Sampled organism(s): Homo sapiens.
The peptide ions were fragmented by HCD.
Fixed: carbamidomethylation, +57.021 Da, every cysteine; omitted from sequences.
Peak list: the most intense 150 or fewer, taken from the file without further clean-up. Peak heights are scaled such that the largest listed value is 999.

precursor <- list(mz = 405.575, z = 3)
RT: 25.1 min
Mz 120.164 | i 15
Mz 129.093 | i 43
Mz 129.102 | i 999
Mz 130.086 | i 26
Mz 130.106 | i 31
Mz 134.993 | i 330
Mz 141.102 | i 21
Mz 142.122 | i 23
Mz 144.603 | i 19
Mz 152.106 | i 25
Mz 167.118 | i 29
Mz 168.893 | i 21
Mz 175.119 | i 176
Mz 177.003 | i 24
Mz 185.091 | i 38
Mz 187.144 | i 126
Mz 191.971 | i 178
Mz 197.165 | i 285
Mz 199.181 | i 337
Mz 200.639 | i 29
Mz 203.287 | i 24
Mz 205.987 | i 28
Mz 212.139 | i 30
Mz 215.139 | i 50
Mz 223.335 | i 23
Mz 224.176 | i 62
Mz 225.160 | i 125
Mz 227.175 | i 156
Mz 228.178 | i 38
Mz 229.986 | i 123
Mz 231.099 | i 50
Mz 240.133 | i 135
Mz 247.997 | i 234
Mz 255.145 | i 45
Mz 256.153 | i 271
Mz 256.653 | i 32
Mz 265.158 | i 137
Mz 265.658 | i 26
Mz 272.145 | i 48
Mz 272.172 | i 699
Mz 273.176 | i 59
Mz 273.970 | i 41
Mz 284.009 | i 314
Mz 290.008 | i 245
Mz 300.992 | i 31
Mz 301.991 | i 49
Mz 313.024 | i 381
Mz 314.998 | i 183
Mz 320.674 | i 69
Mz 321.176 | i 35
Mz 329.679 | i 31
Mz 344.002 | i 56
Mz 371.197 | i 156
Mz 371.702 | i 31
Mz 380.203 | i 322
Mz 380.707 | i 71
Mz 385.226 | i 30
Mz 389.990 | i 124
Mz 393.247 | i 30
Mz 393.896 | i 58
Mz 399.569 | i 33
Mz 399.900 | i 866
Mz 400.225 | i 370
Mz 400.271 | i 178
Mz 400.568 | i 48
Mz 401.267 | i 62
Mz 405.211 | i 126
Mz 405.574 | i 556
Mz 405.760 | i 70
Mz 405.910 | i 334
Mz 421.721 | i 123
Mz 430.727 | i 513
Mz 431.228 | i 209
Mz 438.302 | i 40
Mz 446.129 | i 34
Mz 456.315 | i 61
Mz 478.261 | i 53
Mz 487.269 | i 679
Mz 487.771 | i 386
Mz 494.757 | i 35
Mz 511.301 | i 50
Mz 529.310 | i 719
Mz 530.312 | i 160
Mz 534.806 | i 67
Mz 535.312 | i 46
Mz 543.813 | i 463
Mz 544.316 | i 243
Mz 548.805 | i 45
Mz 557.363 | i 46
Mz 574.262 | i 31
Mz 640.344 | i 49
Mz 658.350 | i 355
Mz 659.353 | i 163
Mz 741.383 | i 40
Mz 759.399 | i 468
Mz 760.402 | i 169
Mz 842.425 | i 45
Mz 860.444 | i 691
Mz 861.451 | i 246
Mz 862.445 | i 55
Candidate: KLLTTEEKPR
Est. probability: 0.99
Alternative assignments: none close
Calculated monoisotopic mass: 1213.7030 Da
Order taken from the database: none
Fragment matches: 175.119 [y1], 272.172 [y2], 400.271 [y3], 200.639 [y3++], 529.310 [y4], 265.158 [y4++], 658.350 [y5], 329.679 [y5++], 759.399 [y6], 380.203 [y6++], 860.444 [y7], 430.727 [y7++], 487.269 [y8++], 543.813 [y9++], 456.315 [b4], 557.363 [b5], 255.145 [y2-NH3], 511.301 [y4-H2O], 256.153 [y4-H2O++], 640.344 [y5-H2O], 320.674 [y5-H2O++], 741.383 [y6-H2O], 371.197 [y6-H2O++], 421.721 [y7-H2O++], 478.261 [y8-H2O++], 534.806 [y9-H2O++], 224.176 [b2-H2O], 225.160 [b2-NH3], 438.302 [b4-H2O], 399.569 [prec-H2O+++], 399.900 [prec-NH3+++], 405.574 [prec+++], 187.144 [internal LT-CO], 199.181 [internal LL-CO], 215.139 [internal LT], 227.175 [internal LL], 231.099 [internal TE], 228.178 [internal LL isotope], 256.653 [y4-H2O++ isotope], 265.658 [y4++ isotope], 273.176 [y2 isotope], 321.176 [y5-H2O++ isotope], 371.702 [y6-H2O++ isotope], 380.707 [y6++ isotope], 405.910 [prec+++ isotope], 431.228 [y7++ isotope], 487.771 [y8++ isotope], 530.312 [y4 isotope], 535.312 [y9-H2O++ isotope], 544.316 [y9++ isotope], 659.353 [y5 isotope], 760.402 [y6 isotope], 861.451 [y7 isotope]